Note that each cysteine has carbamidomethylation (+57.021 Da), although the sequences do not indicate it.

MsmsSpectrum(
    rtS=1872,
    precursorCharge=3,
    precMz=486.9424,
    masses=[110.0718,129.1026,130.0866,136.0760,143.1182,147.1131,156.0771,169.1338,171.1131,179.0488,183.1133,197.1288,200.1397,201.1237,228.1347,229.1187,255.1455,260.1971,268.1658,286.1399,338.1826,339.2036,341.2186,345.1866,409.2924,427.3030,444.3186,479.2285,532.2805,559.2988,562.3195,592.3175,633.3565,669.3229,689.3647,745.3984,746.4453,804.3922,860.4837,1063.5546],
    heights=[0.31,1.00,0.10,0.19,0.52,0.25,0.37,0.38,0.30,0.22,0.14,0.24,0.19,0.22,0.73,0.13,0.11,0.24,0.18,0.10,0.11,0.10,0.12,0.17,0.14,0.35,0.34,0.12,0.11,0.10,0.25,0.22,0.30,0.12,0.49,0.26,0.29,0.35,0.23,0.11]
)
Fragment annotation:
Imm-H	110.0718
y1	156.0771
b2-NH3	183.1133
b2	200.1397
y2	255.1455
y10^2+	532.2805
y5	592.3175
y10	1063.5546
Suggested sequence: KAPVAATDISHLVH - probable, 90%
Molecular formula: C65H107N19O19
Calculated mass: 1457.7991 Da
Error: +4.3 ppm
Share of listed intensity explained: 15%
Bond coverage: 5 of 13
From protein: Histone-binding protein N1/N2-like isoform X1 (LOC116293519, A0A6P8HW04)
Location: 486-499
Neutral mass: 1457.805 Da
Cleavage: one end was not made by the enzyme
Residues whose order the peaks leave open: K1-A2, P3-V4, A5-I9, S10-L12

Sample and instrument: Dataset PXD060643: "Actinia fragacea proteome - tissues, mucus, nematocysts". Source species: Actinia fragacea. Sample conditions: extract: SDT buffer protein extract, trypsin digest. The peptides come from proteins digested with trypsin. Precursors were fragmented using HCD; instrument: Q Exactive HF.